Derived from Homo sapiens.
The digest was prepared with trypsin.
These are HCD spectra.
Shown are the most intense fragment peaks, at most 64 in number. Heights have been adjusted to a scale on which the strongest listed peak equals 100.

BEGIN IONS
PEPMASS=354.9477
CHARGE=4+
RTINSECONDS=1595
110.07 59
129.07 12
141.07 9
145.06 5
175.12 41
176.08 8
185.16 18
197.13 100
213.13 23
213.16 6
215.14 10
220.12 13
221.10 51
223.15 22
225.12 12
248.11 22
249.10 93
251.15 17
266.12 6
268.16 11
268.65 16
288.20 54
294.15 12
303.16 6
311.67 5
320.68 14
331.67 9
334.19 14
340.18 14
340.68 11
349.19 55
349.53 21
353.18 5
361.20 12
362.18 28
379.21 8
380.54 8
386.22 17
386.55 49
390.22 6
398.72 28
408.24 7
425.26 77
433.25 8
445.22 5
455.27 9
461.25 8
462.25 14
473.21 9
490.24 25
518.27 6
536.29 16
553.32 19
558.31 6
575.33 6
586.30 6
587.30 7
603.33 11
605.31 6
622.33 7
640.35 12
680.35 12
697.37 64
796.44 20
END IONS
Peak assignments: 175.12: y1+ +R, 288.20: y2+ +I, 425.26: y3+ +H, 213.13: y3++, 553.32: y4+ +Q, 640.35: y5+ +S, 320.68: y5++, 697.37: y6+ +G, 349.19: y6++, 796.44: y7+ +V, 398.72: y7++, 455.27: y8++ +I, 349.53: y9+++ +H, 408.24: y3-NH3+, 536.29: y4-NH3+, 268.65: y4-NH3++, 311.67: y5-H2O++, 680.35: y6-NH3+, 340.18: y6-H2O++, 225.12: b2-H2O+, 353.18: b3-H2O+, 490.24: b4-H2O+, 603.33: b5-H2O+, 215.14: a2+, 145.06: int GS, 185.16: int IV-CO, 213.16: int IV, 223.15: int HI-CO, 251.15: int HI, 266.12: int QH, 379.21: int LQH, 110.07: H immonium
Suggested sequence: ELQHIVGSQHIR (confidence 0.99)
Modifications: none; Explained intensity: 55%; From protein: Tumor necrosis factor ligand superfamily member 11 (TNFSF11, O14788); Species: Homo sapiens; Measured neutral mass: 1415.762 Da